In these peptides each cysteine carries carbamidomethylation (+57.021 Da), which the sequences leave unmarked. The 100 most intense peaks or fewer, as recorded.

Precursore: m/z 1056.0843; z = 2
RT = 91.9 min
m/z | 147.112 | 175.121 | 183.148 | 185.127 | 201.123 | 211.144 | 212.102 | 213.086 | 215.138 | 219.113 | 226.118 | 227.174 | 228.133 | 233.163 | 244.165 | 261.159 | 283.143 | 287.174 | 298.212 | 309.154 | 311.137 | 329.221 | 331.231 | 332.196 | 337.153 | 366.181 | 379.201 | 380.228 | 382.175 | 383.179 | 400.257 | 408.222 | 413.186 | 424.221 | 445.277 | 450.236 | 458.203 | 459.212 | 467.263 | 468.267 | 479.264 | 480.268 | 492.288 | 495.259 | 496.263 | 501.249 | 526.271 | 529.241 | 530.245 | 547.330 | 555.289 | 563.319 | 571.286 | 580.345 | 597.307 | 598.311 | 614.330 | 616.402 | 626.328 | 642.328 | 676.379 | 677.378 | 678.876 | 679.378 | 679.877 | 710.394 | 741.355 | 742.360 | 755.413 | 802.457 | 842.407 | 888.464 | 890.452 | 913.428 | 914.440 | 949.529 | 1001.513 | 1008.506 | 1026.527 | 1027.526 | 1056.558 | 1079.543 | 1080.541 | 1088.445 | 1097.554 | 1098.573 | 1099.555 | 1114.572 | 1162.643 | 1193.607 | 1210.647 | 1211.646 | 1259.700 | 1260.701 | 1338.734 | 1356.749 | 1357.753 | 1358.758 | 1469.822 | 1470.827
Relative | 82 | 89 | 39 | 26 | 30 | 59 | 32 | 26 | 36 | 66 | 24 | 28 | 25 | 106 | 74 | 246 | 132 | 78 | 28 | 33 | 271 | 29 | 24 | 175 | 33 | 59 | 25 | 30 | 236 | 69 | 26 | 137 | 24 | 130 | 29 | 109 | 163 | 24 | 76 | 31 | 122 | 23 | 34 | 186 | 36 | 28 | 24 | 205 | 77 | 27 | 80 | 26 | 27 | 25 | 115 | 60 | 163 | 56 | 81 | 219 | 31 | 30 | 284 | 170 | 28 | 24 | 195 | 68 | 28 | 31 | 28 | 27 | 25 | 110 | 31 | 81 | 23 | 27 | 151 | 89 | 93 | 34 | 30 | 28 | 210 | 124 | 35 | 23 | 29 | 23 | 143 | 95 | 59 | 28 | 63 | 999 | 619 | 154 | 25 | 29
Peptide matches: {"LFYFAIPPNVFADTALAIK": "99%"}
Chemical formula: C105H155N21O25 | Theoretical neutral mass: 2110.1503 Da | Precursor mass error: +1.8 ppm | Intensity explained: 58% | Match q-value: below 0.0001 | From protein: glucose-6-phosphate dehydrogenase (NADP(+)) (PTTT1_LOCUS6540, A0A8J9SF51) | Order not shown by the fragments: L1-F2, N9-V10, A12-D13, T14-L16, A17-I18
What each peak is:
ion	m/z
y1	147.112
y3	331.231
y6	616.402
y8	802.457
y12	1259.700
y13	1356.749
y13++	678.876
y14	1469.822
b2	261.159
b3	424.221
b4	571.286
b5	642.328
b6	755.413
b8	949.529
b10	1162.643
y13-H2O	1338.734
a2	233.163
a5	614.330
internal-LAI	298.212
internal-PPN	309.154
internal-FAI	332.196
internal-YFA	382.175
internal-PPNV	408.222
internal-FYF	458.203
internal-YFAI	495.259
internal-FYFA	529.241
internal-PPNVF	555.289
internal-PPNVFA	626.328
internal-YFA isotope	383.179
internal-YFAI isotope	496.263
internal-FYFA isotope	530.245
y13++ isotope	679.378
y13++ 2nd isotope	679.877
y12 isotope	1260.701
y13 isotope	1357.753
y13 2nd isotope	1358.758
y14 isotope	1470.827

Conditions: Sample from Phaeodactylum tricornutum. Sample details: material: cells. The peptides result from digestion with trypsin. The mass spectrometer used for acquisition was Q Exactive Plus.